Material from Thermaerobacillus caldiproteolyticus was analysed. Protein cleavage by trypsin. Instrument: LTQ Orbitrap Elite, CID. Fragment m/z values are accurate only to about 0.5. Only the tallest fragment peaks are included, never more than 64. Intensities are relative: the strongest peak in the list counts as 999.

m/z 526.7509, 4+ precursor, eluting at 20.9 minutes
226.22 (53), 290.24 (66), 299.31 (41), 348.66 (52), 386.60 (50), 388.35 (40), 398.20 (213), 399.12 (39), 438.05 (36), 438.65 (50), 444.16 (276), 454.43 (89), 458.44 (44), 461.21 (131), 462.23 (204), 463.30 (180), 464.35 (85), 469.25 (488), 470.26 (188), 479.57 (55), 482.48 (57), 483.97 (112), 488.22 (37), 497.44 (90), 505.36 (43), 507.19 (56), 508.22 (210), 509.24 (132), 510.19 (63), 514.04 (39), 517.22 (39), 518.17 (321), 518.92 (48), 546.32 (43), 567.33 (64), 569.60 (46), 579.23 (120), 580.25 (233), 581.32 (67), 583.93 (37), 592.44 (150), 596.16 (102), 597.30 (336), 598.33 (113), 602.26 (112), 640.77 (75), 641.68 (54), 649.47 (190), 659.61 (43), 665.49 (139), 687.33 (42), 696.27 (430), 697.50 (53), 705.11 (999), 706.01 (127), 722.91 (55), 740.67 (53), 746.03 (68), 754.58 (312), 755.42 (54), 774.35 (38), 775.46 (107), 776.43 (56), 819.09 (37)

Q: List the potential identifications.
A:
- GDKSGNTDGDHVPQVQAGHGK (99%)

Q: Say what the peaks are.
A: 705.11 b14++ | 469.25 y5 | 696.27 y7 | 597.30 y6 | 754.58 b15++ | 444.16 y13+++ | 580.25 y6-NH3 | 398.20 y4 | 470.26 y5 M+1 | 592.44 b12++ | 665.49 y13++ | 461.21 y9++ | 579.23 y11++ or y6-H2O | 598.33 y6 M+1 | 602.26 y18+++ | 640.77 b13++ | 581.32 y6-NH3 M+1 | 722.91 y14++ | 399.12 y4 M+1

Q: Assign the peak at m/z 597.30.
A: The ion y6 gives the peak at m/z 597.30; it corresponds to the last 6 residues (QAGHGK), charge 1+.

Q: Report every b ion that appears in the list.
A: b12, b13, b14 and b15.

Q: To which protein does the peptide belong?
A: Uncharacterized protein (HNR31_000667, A0A7V9Z4S7), residues 657 to 677.